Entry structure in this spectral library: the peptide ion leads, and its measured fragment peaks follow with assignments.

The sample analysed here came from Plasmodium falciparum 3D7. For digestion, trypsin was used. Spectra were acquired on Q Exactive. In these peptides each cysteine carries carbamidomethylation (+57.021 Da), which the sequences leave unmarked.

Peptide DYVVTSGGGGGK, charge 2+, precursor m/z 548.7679
129.098 48
136.076 17 imm. Y
171.150 3
173.129 5
175.119 10
214.118 3
233.093 3
251.102 78 a2
261.156 3 y3
279.098 71 b2
280.170 8
292.165 7
375.197 4 y5
378.166 20 b3
432.219 15 y6
443.231 12
448.236 13
499.718 4
519.253 31 y7
544.258 7
608.783 11
620.300 71 y8
673.304 9
675.363 27
701.359 3 y9-H2O
718.344 4
719.367 88 y9
723.827 10
767.340 9
786.393 4
804.406 100
806.388 3
818.438 34 y10
838.393 5
881.406 5
882.420 7
932.507 39
967.430 3
1077.518 7
1095.551 49
Confidence in the match: near certain, 99%

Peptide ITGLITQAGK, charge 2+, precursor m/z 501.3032
120.079 5
129.103 13 y1-H2O
130.087 6 y1-NH3
136.076 7
142.122 21
147.113 6 y1
152.107 3
159.077 2 internal-TG
169.134 2
187.144 46 a2
197.129 7 b2-H2O
199.181 3
204.135 6 y2
215.139 28 b2
230.114 4 internal-TQ
246.127 6
254.150 21 b3-H2O
272.160 20 b3
274.121 2
275.171 15 y3
284.197 4 internal-GLI
301.151 3 internal-TQA
325.188 3
357.249 12 a4
367.640 2
385.245 5 b4
386.203 8 y4-NH3
399.275 1
403.231 11 y4
471.259 3
504.277 50 y5
513.309 3
558.750 2
584.349 2
617.361 49 y6
730.443 6 y7
787.468 100 y8
888.512 46 y9
898.496 3
975.769 3
Confidence in the match: near certain, 99%